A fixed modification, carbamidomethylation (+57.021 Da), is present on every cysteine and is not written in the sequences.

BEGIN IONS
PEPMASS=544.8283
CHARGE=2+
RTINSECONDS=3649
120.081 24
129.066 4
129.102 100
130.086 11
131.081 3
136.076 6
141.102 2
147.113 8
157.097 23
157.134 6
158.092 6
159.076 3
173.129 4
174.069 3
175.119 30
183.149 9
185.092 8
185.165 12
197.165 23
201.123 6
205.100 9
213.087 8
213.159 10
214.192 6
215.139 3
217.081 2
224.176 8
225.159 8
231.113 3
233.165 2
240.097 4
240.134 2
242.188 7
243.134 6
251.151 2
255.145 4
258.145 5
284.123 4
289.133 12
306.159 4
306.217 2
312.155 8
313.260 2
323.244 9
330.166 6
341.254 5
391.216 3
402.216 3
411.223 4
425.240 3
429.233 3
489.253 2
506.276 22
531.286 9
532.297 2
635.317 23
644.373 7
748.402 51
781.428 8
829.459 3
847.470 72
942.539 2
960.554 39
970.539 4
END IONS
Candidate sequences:
1) KLVLESLMR [almost certain]
Chemical formula: C48H89N13O13S | Precursor error: -0.3 ppm | Cleavages seen: 7 of 8 | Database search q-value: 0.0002 | Organism: Treponema denticola | Neutral mass: 1087.642 Da | Residues the ladder does not order: S6-L7
Fragment ions: y1-NH3 = 158.092, int SL-CO = 173.129, y1 = 175.119, int LV-CO = 185.165, int SL = 201.123, int LV = 213.159, a2 = 214.192, int LE-CO = 215.139, int ES = 217.081, b2-H2O = 224.176, b2-NH3 = 225.159, b2 = 242.188, int LE = 243.134, y2-NH3 = 289.133, y2 = 306.159, int LES-H2O = 312.155, a3 = 313.260, b3-H2O = 323.244, int LES = 330.166, b3 = 341.254, y3-NH3 = 402.216, int VLES = 429.233, y4-NH3 = 489.253, y4 = 506.276, y5 = 635.317, y6 = 748.402, y7-H2O = 829.459, y7 = 847.470, y8-H2O = 942.539, y8 = 960.554

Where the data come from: Source species: Treponema denticola ATCC 35405. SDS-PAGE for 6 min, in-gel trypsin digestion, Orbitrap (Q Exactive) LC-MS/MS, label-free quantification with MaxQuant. Sample conditions: strain: ATCC 35405. Proteolytic enzyme: trypsin. Acquired on Q Exactive.